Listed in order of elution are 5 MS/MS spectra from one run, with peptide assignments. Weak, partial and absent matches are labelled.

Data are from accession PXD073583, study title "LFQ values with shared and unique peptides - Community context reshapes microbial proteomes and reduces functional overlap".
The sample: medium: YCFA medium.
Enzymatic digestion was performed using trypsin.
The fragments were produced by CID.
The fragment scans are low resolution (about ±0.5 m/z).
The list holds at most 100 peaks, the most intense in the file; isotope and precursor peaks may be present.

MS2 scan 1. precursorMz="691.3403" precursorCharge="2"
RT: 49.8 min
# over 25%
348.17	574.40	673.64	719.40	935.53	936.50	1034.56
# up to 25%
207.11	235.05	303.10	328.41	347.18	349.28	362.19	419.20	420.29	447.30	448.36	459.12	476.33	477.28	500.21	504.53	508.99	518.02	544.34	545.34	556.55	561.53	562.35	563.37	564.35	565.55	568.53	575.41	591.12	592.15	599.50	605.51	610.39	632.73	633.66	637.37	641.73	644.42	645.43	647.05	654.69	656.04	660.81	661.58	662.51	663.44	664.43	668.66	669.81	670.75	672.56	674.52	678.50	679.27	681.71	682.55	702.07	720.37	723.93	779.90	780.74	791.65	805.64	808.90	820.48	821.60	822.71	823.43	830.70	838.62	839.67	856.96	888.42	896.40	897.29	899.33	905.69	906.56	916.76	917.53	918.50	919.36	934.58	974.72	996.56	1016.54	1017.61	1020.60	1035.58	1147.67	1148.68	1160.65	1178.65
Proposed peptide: AYLVN(+0.98)TGWNGTGK
P(correct): 98%
Assignments:
207.11  a_2
235.05  b_2
348.17  b_3
362.19  y_4
447.30  b_4
448.36  b_4 iso1
476.33  y_5
477.28  y_5 iso1
518.02  y_10^2
544.34  b_5-18
562.35  b_5
563.37  b_5 iso1
565.55  y_11-18^2
574.40  y_11^2
644.42  y_6-18
656.04  y_12^2
662.51  y_6
663.44  b_6
664.43  b_6 iso1
682.55  precursor-18^2
719.40  y_7
820.48  y_8
821.60  y_8 iso1
888.42  b_8-18
906.56  b_8
917.53  y_9-18
935.53  y_9
936.50  y_9 iso1
1016.54  y_10-18
1020.60  b_9
1034.56  y_10
1035.58  y_10 iso1
1147.67  y_11
1148.68  y_11 iso1
1160.65  b_11-18
1178.65  b_11

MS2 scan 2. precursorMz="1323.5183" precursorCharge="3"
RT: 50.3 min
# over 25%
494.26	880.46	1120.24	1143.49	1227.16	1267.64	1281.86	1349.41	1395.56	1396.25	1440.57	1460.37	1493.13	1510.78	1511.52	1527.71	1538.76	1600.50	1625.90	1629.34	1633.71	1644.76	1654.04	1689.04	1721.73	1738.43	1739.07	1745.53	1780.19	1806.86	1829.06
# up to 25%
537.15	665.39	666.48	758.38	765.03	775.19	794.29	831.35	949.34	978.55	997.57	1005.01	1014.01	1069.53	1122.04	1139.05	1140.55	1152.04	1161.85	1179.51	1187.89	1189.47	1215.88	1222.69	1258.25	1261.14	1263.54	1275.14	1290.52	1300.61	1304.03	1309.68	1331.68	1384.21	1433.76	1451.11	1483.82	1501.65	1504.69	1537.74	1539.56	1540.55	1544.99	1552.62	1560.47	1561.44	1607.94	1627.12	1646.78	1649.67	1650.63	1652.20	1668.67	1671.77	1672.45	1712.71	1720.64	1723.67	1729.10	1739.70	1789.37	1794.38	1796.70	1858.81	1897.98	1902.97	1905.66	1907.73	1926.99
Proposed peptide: EETTEEETTEEETGAEETGEETGSEDN(+0.98)GSSEAVTDMK
P(correct): 60%
Assignments:
494.26  y_4
880.46  y_8
949.34  b_8
1152.04  y_22^2
1179.51  b_10
1187.89  y_23^2
1215.88  y_24^2
1290.52  b_11-18
1395.56  y_27^2
1460.37  y_28^2
1501.65  b_28^2 or y_29-18^2
1510.78  y_29^2
1527.71  y_15
1538.76  b_13
1539.56  b_13 iso1
1625.90  y_31^2
1689.04  b_32^2
1738.43  b_33^2
1739.70  y_17-18
1902.97  b_36-18^2

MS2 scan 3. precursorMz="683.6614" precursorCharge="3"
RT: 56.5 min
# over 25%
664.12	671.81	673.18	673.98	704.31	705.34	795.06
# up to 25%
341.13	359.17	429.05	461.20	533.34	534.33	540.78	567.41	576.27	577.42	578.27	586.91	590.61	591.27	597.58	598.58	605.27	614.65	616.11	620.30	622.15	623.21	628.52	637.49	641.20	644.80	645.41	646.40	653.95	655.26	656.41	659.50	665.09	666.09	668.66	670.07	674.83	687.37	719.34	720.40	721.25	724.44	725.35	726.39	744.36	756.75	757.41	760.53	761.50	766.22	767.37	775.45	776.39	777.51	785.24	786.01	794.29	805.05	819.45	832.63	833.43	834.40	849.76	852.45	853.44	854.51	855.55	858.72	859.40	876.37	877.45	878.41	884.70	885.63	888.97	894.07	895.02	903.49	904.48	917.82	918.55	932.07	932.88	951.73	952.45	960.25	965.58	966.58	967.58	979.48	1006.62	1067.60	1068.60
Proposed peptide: FNAQGWGPSNLTAQ(+0.98)GDSAVK
P(correct): 95%
Assignments:
461.20  b_4
576.27  y_6
577.42  y_6 iso1
586.91  b_11^2
628.52  b_12-18^2
637.49  b_12^2
644.80  y_13^2
673.18  y_14^2 or b_13^2
704.31  b_6
705.34  y_7
776.39  y_8
777.51  y_8 iso1
786.01  y_16-18^2
795.06  y_16^2
877.45  y_9
878.41  y_9 iso1

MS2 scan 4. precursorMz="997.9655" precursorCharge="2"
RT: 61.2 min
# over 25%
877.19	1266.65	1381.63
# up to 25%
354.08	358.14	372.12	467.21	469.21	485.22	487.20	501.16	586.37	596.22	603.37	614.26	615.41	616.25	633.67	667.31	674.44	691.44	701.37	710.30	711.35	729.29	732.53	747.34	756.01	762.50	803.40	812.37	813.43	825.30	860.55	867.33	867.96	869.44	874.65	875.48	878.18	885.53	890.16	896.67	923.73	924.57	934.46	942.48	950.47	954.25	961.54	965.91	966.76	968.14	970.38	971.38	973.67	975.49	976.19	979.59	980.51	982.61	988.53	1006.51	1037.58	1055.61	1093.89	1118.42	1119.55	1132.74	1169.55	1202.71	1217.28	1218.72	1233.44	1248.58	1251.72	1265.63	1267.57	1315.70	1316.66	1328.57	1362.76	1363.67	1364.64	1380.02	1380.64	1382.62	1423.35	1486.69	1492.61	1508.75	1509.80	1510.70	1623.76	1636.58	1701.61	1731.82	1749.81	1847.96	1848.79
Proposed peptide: EIELEDPYEN(+0.98)M(+15.99)GAQLVK
P(correct): 99%
Assignments:
354.08  b_3-18
372.12  b_3
467.21  b_4-18
485.22  b_4
487.20  y_4
586.37  a_5
596.22  b_5-18
614.26  b_5
615.41  y_6
616.25  y_6 iso1
633.67  y_11^2
691.44  y_12^2
711.35  b_6-18
729.29  b_6
762.50  y_7
812.37  y_14^2
877.19  y_15^2
971.38  b_8-18
988.53  y_9-18
1006.51  y_9
1118.42  b_9
1119.55  b_9 iso1
1169.55  y_10
1233.44  b_10
1248.58  y_11-18
1266.65  y_11
1267.57  y_11 iso1
1380.64  b_11
1381.63  y_12
1382.62  y_12 iso1
1492.61  y_13-18
1508.75  b_13
1509.80  b_13 iso1
1510.70  y_13
1623.76  y_14
1636.58  b_14
1731.82  b_15-18
1749.81  b_15
1847.96  y_16-18
1848.79  b_16

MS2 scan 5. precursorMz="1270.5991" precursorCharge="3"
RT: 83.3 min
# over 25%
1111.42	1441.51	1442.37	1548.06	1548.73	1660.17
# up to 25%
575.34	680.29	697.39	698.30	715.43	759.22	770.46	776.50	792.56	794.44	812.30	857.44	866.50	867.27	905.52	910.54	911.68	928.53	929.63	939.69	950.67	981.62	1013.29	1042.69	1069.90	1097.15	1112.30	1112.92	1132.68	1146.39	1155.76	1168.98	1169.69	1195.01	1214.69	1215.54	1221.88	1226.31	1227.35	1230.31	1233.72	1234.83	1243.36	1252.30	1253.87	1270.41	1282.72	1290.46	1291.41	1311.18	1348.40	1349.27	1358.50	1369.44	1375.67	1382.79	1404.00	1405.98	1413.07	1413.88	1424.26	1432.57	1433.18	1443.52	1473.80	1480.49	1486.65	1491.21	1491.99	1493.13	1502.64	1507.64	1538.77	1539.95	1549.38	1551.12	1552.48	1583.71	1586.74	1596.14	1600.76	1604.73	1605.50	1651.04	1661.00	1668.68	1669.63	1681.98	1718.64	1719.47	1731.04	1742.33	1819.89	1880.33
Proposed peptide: unidentified